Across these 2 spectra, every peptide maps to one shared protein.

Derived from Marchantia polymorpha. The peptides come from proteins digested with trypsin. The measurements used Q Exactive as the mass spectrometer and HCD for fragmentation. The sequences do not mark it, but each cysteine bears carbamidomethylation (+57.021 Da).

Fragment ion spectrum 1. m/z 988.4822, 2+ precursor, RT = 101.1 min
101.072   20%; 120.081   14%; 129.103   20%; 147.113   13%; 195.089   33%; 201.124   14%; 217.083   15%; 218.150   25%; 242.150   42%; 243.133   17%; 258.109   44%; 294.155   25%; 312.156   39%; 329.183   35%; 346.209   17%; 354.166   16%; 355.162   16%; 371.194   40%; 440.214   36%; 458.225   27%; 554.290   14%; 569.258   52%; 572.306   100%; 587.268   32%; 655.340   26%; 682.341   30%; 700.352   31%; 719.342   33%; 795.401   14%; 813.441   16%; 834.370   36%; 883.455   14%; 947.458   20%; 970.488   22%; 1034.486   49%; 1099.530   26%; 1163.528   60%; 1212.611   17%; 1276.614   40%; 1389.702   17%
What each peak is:
* 147.113 = y1
* 218.150 = y2
* 346.209 = y3
* 572.306 = y5
* 719.342 = y6
* 834.370 = y7
* 947.458 = y8
* 1034.486 = y9
* 1163.528 = y10
* 1276.614 = y11
* 1389.702 = y12
* 217.083 = b2
* 458.225 = b4
* 587.268 = b5
* 700.352 = b6
* 813.441 = b7
* 129.103 = y1-H2O
* 201.124 = y2-NH3
* 329.183 = y3-NH3
* 554.290 = y5-H2O
* 655.340 = y6-CH4SO
* 883.455 = y8-CH4SO
* 970.488 = y9-CH4SO
* 1099.530 = y10-CH4SO
* 1212.611 = y11-CH4SO
* 312.156 = b3-H2O
* 440.214 = b4-H2O
* 569.258 = b5-H2O
* 682.341 = b6-H2O
* 242.150 = int(LQ)
* 243.133 = int(EL)
* 258.109 = int(QE)
* 355.162 = int(PEQ)
* 371.194 = int(LQE)
* 101.072 = Q immonium
Ranking:
* ESLQELIESLDM[+15.9949]PEQAK	99%

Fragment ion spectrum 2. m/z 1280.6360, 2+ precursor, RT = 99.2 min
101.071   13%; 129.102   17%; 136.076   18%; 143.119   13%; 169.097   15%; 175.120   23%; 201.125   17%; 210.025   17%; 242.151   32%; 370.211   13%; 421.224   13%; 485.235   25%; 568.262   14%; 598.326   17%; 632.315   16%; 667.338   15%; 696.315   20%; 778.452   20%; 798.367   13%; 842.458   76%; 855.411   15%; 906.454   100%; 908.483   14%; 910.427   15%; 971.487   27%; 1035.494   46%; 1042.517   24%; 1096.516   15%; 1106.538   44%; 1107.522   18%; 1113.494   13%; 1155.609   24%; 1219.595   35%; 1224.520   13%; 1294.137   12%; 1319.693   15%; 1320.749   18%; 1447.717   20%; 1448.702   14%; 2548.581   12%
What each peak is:
* 175.120 = y1
* 421.224 = y3
* 568.262 = y4
* 696.315 = y5
* 906.454 = y7
* 1035.494 = y8
* 1106.538 = y9
* 1219.595 = y10
* 1447.717 = y12
* 242.151 = b2
* 370.211 = b3
* 485.235 = b4
* 598.326 = b5
* 842.458 = y7-CH4SO
* 910.427 = b8-NH3
* 1096.516 = b9-NH3
* 101.071 = Q immonium
Ranking:
* LQQDLNNTWEVLAEPIQM[+15.9949]VM[+15.9949]R	99%

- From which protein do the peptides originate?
  Adenylosuccinate lyase (AXG93_2752s1670, A0A176VV32).

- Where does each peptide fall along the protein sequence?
  LQQDLNNTWEVLAEPIQMVMR (469-489), ESLQELIESLDMPEQAK (512-528).

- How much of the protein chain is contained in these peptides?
  7% of the protein: 38 of 551 residues.